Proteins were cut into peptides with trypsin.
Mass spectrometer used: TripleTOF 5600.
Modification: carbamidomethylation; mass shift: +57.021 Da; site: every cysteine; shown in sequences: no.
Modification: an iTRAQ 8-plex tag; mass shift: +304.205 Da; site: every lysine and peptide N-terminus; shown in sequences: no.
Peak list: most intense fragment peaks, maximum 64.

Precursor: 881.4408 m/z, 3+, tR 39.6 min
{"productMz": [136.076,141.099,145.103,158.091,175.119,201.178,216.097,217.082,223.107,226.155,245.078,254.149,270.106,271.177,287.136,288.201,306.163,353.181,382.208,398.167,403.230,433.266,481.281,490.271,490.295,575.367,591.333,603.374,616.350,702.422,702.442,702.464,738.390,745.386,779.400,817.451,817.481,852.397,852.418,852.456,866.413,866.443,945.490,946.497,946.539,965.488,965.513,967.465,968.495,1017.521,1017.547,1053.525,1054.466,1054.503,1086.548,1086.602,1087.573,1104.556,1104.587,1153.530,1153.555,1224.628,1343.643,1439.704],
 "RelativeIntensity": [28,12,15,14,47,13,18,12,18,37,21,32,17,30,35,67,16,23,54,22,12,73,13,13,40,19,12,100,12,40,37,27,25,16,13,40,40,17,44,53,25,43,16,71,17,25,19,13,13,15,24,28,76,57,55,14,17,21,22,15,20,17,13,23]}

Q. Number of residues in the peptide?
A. The peptide is 22 residues long.

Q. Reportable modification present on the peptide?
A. Yes. To be listed: deamidation on N15.

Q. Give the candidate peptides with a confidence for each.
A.
1. QGLVDEASVTNAVSN(+0.98)NFATLMR	0.90
2. QGLVDEASVTNAVSNN(+0.98)FATLMR	0.10

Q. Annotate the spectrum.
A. 158.09 -> y1-17; 175.12 -> y1; 287.14 -> internal TNA; 306.16 -> y2; 433.27 -> b1; 490.30 -> b2; 591.33 -> y5; 603.37 -> b3; 702.44 -> b4; 738.39 -> y6; 817.48 -> b5; 852.46 -> y7; 946.50 -> b6; 967.47 -> y8; 1017.55 -> b7; 1054.50 -> y9; 1087.57 -> b8-17; 1104.59 -> b8; 1153.56 -> y10; 1224.63 -> y11; 1439.70 -> y13

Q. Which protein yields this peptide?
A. Fibronectin type III-like domain-containing protein (Ahy_B03g062198, A0A444ZTH0), residues 362 to 383; the same sequence is also encoded elsewhere (other genes: 1).

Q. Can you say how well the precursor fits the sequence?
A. Theoretical m/z 881.4514; mass error -12.0 ppm.

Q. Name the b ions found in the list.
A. b1, b2, b3, b4, b5, b6, b7 and b8.

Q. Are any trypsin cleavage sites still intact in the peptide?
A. It has none.